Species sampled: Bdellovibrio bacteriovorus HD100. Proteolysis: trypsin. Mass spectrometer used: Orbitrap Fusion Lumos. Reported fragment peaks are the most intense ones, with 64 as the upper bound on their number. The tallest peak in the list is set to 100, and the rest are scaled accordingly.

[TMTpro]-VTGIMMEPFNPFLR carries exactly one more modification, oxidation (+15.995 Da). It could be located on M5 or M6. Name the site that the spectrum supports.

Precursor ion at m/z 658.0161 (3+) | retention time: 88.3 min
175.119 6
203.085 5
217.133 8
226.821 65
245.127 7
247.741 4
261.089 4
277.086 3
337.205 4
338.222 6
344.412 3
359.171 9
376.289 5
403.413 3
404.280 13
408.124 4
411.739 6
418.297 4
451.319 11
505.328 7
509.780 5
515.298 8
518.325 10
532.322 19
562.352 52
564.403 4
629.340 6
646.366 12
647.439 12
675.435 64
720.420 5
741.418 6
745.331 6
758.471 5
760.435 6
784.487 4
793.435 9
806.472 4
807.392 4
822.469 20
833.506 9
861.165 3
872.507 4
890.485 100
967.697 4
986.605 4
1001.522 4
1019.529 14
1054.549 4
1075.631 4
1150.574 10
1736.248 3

The site is M5: [TMTpro]-VTGIM[Oxidation]MEPFNPFLR. With the modification on M5 there is a fit to b5 at 822.469 and y9 at 1150.574; with it on M6 there is not.

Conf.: 0.99
Labelled peaks: {"y1": 175.119, "PF-CO internal": 217.133, "PF internal": 245.127, "ME internal": 261.089, "PFN internal": 359.171, "a1": 376.289, "b1": 404.280, "M[Oxidation]ME internal": 408.124, "b2": 505.328, "y4-NH3": 515.298, "y4": 532.322, "b3": 562.352, "y5-NH3": 629.340, "y5": 646.366, "a4": 647.439, "b4": 675.435, "b5-CH4SO": 758.471, "y6": 793.435, "b5": 822.469, "y7": 890.485, "y8-H2O": 1001.522, "y8": 1019.529, "y9": 1150.574}